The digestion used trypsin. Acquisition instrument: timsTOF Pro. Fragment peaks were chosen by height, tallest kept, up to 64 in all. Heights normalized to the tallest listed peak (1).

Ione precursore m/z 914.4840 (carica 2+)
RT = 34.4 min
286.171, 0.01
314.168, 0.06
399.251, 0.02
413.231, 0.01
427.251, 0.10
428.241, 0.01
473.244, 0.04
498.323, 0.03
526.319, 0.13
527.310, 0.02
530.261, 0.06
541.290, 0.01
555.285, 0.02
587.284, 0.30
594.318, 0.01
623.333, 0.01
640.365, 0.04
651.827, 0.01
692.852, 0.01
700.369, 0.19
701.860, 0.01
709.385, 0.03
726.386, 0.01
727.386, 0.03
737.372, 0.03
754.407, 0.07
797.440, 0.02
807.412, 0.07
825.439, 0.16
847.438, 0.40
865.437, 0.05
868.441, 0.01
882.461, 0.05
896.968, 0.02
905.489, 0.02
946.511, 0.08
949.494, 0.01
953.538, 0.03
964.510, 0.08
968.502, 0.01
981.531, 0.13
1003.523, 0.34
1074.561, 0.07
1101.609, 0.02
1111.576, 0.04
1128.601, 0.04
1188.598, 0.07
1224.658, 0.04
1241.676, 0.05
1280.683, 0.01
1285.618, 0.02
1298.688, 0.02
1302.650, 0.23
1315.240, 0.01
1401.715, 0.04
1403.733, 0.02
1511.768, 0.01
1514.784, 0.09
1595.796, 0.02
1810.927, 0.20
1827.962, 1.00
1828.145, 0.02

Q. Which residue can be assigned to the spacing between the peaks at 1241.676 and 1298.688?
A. Gap: 57.012 | Match: glycine (G) | Residue mass: 57.021

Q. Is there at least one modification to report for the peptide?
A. No modification to report.

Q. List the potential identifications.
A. VDVLVNNAGVFLGGPNSR
Certainty: 99%
Competing matches: -

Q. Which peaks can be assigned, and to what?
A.
286.171	a(3)
314.168	b(3)
427.251	b(4)
473.244	y(4)
498.323	a(5)
526.319	b(5)
530.261	y(5)
587.284	y(6)
623.333	b(6)-NH3
640.365	b(6)
651.827	y(13)^2+
692.852	y(14)-NH3^2+
700.369	y(7)
737.372	b(7)-NH3
754.407	b(7)
797.440	a(8)
825.439	b(8)
847.438	y(8)
865.437	b(9)-NH3
882.461	b(9)
905.489	prec-H2O^2+
946.511	y(9)
953.538	a(10)
964.510	b(10)-NH3
981.531	b(10)
1003.523	y(10)
1074.561	y(11)
1111.576	b(11)-NH3
1128.601	b(11)
1188.598	y(12)
1224.658	b(12)-NH3
1241.676	b(12)
1280.683	b(13)-H2O
1285.618	y(13)-NH3
1298.688	b(13)
1302.650	y(13)
1401.715	y(14)
1514.784	y(15)
1827.962	prec

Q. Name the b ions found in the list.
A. b3, b4, b5, b6, b7, b8, b9, b10, b11, b12 and b13.

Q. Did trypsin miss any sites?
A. Missed sites: 0.

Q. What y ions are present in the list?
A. y4, y5, y6, y7, y8, y9, y10, y11, y12, y13, y14 and y15.